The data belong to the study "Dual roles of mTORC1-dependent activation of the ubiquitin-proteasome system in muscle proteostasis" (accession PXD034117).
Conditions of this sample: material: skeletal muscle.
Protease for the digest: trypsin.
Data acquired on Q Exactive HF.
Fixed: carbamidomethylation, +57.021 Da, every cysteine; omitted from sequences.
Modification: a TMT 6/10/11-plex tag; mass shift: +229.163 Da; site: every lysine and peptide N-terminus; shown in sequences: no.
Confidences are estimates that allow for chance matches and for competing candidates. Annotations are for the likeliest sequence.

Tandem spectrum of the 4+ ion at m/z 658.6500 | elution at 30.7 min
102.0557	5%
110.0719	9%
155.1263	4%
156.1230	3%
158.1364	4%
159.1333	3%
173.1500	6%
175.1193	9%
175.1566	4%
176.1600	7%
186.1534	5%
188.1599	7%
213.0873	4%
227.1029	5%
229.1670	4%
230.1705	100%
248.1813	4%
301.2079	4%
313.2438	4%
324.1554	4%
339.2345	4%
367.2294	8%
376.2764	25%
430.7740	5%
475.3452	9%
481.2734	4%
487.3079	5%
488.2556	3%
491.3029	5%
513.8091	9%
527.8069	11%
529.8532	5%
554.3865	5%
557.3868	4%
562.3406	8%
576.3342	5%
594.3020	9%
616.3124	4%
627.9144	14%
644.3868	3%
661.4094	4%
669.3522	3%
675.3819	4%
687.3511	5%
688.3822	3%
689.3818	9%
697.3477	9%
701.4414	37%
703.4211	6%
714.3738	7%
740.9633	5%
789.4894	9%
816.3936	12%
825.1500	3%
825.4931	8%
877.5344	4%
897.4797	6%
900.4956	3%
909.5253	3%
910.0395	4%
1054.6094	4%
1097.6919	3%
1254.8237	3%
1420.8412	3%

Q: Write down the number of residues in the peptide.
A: A total of 15 residues.

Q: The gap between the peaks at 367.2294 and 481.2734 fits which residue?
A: The two peaks differ by 114.0440; this matches asparagine (N), residue mass 114.0429.

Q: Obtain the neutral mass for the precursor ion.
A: From (m/z − 1.00728) × 4 we get 2630.571 Da.

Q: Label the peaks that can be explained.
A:
immonium E: 102.0557
immonium H: 110.0719
intact tag: 230.1705
internal PPE: 324.1554
a1: 339.2345
b1: 367.2294
y1: 376.2764
y2: 475.3452
b2: 481.2734
b5²⁺: 527.8069
y5²⁺: 529.8532
internal PVK: 554.3865
b6²⁺: 576.3342
y7²⁺: 627.9144
b11³⁺: 644.3868
a4: 669.3522
internal NSEK: 688.3822
b8²⁺: 689.3818
b4: 697.3477
y4: 701.4414
y9²⁺: 740.9633
y10²⁺: 789.4894
internal PPEPVK: 877.5344
b5: 1054.6094
y7: 1254.8237

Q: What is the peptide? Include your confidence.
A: HNSEKPPEPVKPEVK - confident, 99%
Apparently also in the isolation window: EEQAEPDGTEVADK [z=3] - b2 488.2556, y2 491.3029, y3 562.3406, b3 616.3124, y4 661.4094, b4 687.3511, b5 816.3936